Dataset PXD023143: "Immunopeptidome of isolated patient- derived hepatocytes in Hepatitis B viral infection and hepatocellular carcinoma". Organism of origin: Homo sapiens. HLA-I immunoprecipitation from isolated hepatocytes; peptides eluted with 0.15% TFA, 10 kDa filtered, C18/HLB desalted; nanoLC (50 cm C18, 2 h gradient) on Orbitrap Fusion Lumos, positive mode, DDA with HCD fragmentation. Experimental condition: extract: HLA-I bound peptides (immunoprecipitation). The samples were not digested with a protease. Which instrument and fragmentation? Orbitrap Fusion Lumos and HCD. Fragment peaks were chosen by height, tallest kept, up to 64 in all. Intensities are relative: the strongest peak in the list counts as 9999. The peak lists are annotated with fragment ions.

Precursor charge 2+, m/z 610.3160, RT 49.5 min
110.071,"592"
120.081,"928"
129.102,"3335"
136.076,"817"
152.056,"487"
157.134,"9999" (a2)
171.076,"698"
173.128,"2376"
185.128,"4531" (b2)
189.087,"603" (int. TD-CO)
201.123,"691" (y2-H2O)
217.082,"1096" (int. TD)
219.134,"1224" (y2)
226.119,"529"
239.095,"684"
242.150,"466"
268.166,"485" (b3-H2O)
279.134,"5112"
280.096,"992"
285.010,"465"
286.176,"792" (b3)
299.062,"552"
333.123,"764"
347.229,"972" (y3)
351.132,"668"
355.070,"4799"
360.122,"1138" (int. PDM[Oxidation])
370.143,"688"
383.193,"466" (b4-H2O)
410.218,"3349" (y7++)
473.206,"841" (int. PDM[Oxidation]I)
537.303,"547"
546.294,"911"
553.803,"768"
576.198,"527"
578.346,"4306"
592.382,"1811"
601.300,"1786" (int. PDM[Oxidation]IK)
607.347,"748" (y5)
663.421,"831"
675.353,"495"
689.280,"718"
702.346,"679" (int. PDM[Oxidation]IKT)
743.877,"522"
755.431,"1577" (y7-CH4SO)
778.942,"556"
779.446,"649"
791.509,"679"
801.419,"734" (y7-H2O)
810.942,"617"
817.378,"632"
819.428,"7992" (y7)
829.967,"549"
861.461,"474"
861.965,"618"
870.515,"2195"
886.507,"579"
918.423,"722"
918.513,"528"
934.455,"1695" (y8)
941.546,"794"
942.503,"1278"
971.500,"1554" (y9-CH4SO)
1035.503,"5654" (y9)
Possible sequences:
1. AITDPDM[Oxidation]IKTV 99%
Elemental formula: C52H90N12O19S | Monoisotopic mass: 1218.6166 Da | Error: +0.7 ppm | Bonds covered: 6 of 10 | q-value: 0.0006